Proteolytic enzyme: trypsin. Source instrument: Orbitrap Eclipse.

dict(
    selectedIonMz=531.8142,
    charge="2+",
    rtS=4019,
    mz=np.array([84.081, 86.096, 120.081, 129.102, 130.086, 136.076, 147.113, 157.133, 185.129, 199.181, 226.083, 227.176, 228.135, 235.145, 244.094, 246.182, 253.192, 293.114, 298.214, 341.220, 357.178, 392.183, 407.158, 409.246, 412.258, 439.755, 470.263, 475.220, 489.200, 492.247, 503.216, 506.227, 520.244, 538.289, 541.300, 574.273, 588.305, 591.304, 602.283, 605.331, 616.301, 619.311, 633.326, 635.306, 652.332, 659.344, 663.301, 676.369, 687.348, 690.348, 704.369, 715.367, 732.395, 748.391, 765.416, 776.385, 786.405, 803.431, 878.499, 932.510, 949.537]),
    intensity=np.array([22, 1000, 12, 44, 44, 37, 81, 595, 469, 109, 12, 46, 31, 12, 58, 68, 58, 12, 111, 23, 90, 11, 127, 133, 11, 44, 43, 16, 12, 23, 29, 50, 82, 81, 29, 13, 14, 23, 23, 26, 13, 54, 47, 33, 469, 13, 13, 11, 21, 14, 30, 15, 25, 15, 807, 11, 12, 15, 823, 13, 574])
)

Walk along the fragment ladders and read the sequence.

With a charge of 2+, the precursor at m/z 531.8142 amounts to 1061.614 Da as a neutral molecule.

y series, C-terminal end first, starting from the mass of water plus a proton (19.018):
y1 147.113: +128.095 = K
y2 246.182: +99.069 = V
y3 409.246: +163.064 = Y
y4 538.289: +129.043 = E
y5 652.332: +114.043 = N
y6 765.416: +113.084 = L/I
y7 878.499: +113.083 = L/I
y8 949.537: +71.038 = A
From the final y ion to the full peptide (MH+): 113.08 = L/I

b series, N-terminal residue first, counted from a proton (1.007):
b2 185.129: +184.122 = a gap, perhaps A + L/I
b3 298.214: +113.085 = L/I

Matched to IAILNEYVK, 1061.612 Da calc. The ladders do not distinguish L from I.

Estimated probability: 99%
Peak identities:
* 84.081 = imm K-NH3
* 86.096 = imm L/I
* 129.102 = y1-H2O
* 130.086 = y1-NH3
* 136.076 = imm Y
* 147.113 = y1
* 157.133 = a2
* 185.129 = b2
* 199.181 = internal-IL-CO
* 226.083 = internal-NE-H2O
* 227.176 = internal-IL
* 228.135 = internal-LN
* 244.094 = internal-NE
* 246.182 = y2
* 293.114 = internal-EY
* 298.214 = b3
* 341.220 = internal-ILN
* 357.178 = internal-LNE
* 392.183 = internal-EYV
* 407.158 = internal-NEY
* 409.246 = y3
* 412.258 = internal-AILN
* 439.755 = y7++
* 470.263 = internal-ILNE
* 506.227 = internal-NEYV
* 520.244 = internal-LNEY
* 538.289 = y4
* 635.306 = y5-NH3
* 652.332 = y5
* 748.391 = y6-NH3
* 765.416 = y6
* 878.499 = y7
* 932.510 = y8-NH3
* 949.537 = y8